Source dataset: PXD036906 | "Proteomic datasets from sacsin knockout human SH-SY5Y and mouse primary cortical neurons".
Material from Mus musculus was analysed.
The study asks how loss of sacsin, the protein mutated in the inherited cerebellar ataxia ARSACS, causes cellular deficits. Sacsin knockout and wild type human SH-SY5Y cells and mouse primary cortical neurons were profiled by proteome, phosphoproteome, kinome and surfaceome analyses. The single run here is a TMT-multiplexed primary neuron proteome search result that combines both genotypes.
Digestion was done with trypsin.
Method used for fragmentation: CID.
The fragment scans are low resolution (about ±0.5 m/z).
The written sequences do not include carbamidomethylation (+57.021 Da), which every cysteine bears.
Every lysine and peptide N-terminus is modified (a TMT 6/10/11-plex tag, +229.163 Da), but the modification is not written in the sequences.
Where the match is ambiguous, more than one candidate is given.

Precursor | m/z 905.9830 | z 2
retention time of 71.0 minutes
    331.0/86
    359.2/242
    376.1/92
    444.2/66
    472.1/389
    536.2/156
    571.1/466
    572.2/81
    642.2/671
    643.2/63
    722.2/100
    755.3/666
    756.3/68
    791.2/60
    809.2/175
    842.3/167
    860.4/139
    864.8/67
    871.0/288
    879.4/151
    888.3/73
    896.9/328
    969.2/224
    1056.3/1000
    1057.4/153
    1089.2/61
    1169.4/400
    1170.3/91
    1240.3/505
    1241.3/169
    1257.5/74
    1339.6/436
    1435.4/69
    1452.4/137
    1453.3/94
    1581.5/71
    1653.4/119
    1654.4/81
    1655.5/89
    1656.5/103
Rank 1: EIVAISCSWCK [firm, 99%]
Modified residues: only the fixed ones; Formula: C74[13C]8H133N17[15N]2O22S2; Calculated mass: 1809.9523 Da; Bond coverage: 10 of 10; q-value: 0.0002; Observed mass: 1809.951 Da
Identified fragments:
m/z 331.0: a1
m/z 359.2: b1 or y1-NH3
m/z 376.1: y1
m/z 444.2: a2
m/z 472.1: b2
m/z 536.2: y2
m/z 571.1: b3
m/z 572.2: b3 iso1
m/z 642.2: b4
m/z 643.2: b4 iso1
m/z 722.2: y3
m/z 755.3: b5
m/z 756.3: b5 iso1
m/z 791.2: y4-H2O
m/z 809.2: y4
m/z 842.3: b6
m/z 896.9: parent-H2O^2
m/z 969.2: y5
m/z 1056.3: y6
m/z 1057.4: y6 iso1
m/z 1169.4: y7
m/z 1170.3: y7 iso1
m/z 1240.3: y8
m/z 1241.3: y8 iso1
m/z 1257.5: b9-H2O
m/z 1339.6: y9
m/z 1435.4: b10
m/z 1452.4: y10
m/z 1453.3: y10 iso1